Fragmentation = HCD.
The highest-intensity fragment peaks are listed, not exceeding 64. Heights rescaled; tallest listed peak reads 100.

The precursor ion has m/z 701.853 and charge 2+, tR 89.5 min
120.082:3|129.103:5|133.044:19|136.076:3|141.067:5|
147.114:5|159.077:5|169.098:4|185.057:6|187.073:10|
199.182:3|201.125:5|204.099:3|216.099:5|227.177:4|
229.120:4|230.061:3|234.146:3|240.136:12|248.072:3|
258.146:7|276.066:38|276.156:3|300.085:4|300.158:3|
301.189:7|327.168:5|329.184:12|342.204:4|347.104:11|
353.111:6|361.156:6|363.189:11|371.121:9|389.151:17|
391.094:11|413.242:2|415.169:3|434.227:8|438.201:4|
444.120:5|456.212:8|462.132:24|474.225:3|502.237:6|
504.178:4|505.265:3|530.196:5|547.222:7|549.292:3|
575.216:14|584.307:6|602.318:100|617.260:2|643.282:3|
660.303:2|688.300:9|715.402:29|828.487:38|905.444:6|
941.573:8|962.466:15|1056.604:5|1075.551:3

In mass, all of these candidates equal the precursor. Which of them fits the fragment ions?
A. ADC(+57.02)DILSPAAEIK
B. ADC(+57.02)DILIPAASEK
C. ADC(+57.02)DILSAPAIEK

ADC(+57.02)DILIPAASEK (B). Totals of matched b and y ions: 10 for A, 15 for B and 11 for C.

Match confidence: very high
Interpreted peaks:
129.103  y(1)-H2O
133.044  immonium C(cam)
147.114  y(1)
159.077  a(2)
169.098  internal PA
187.073  b(2)
199.182  internal IL-CO
201.125  internal DI-CO
227.177  internal IL
229.120  internal DI
240.136  internal PAA
248.072  internal DC(+57.02)-CO
258.146  y(2)-H2O
276.066  internal DC(+57.02)
276.156  y(2)
327.168  internal PAAS
342.204  internal DIL
347.104  b(3)
363.189  y(3)
389.151  internal C(+57.02)DI
391.094  internal DC(+57.02)D
434.227  y(4)
444.120  b(4)-H2O
456.212  internal PAASE
462.132  b(4)
502.237  internal C(+57.02)DIL
504.178  internal DC(+57.02)DI
505.265  y(5)
547.222  a(5)
575.216  b(5)
584.307  y(6)-H2O
602.318  y(6)
660.303  a(6)
688.300  b(6)
715.402  y(7)
828.487  y(8)
941.573  y(9)
1056.604  y(10)